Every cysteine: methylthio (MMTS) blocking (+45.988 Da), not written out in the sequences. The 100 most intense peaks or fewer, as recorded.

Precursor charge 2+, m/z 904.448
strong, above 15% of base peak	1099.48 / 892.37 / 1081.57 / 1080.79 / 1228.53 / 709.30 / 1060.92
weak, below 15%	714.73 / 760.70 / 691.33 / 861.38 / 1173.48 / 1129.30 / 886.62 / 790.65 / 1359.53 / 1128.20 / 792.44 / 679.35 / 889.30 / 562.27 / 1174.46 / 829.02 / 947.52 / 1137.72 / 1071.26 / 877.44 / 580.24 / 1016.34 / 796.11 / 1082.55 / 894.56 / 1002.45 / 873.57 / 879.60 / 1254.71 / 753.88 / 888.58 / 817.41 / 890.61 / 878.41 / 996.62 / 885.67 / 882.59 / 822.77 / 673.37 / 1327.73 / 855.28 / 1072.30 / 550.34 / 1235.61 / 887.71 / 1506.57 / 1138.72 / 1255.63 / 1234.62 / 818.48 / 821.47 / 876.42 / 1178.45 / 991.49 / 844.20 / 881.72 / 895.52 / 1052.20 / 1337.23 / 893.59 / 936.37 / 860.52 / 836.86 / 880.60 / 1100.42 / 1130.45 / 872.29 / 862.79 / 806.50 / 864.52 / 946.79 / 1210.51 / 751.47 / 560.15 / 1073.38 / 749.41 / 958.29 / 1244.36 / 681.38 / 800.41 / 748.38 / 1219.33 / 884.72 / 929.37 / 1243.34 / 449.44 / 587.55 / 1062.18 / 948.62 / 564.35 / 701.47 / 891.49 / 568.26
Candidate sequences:
1. TAEFMEPPIIDLEFR (99%)
Modified residues: none; Monoisotopic mass: 1806.8862 Da; Share of listed intensity explained: 41%; Cleavages seen: 7 of 14; Protein: Sequestosome-1 (BEMITA_LOCUS11582, A0A9P0CFX4); Residues: 341-355; Taxon: Bemisia tabaci
Peak annotations:
m/z 679.35: y5
m/z 792.44: y6
m/z 1002.45: y8
m/z 1099.48: y9
m/z 1228.53: y10
m/z 1359.53: y11
m/z 1506.57: y12
m/z 580.24: b5
m/z 709.30: b6
m/z 1016.34: b9
m/z 1129.30: b10
m/z 1081.57: y9-H2O
m/z 691.33: b6-H2O
m/z 1100.42: y9 13C
m/z 1130.45: b10 13C

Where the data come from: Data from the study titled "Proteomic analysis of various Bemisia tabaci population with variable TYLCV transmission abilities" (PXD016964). Organism(s): Bemisia tabaci. Experimental condition: material: whole adult insects; medium: cotton seedlings. Cleavage enzyme: trypsin. The instrument used was LTQ Orbitrap Velos. Fragment masses are of low resolution, good to about 0.5 m/z.